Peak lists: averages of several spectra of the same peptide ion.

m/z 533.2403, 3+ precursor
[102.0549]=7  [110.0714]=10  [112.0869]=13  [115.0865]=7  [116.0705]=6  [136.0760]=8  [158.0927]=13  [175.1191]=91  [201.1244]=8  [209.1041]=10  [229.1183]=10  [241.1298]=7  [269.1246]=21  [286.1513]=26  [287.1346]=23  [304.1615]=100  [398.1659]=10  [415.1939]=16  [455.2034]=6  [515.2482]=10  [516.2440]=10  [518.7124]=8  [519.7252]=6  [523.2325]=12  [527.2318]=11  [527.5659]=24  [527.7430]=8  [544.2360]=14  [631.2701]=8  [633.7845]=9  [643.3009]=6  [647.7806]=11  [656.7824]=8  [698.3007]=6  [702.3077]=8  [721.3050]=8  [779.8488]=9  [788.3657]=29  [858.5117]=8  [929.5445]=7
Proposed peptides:
1. REEESAAAAEVEER with a sodium ion in place of a proton (+21.982 Da); the site is not settled, probability 0.99
Protein match: DNA-binding protein H-NS (hns, P0ACF8) | Residues: 41-54
Identified fragments: 175.1191 [y1] | 304.1615 [y2] | 527.7430 [y10(2+)] | 656.7824 [y12(2+)] | 721.3050 [y13(2+)] | 286.1513 [b2] | 415.1939 [b3] | 544.2360 [b4] | 631.2701 [b5] | 702.3077 [b6] | 647.7806 [b12(2+)] | 158.0927 [y1-17] | 287.1346 [y2-17] | 269.1246 [b2-17] | 398.1659 [b3-17] | 516.2440 [a4] | 527.2318 [precursor-18(3+)] | 527.5659 [precursor-17(3+)] | 201.1244 [int. EV-28] | 229.1183 [int. EV] | 102.0549 [imm(E)] | 112.0869 [imm(R-17)]

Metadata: Taxonomy: Escherichia coli. Ion dissociation was performed by HCD.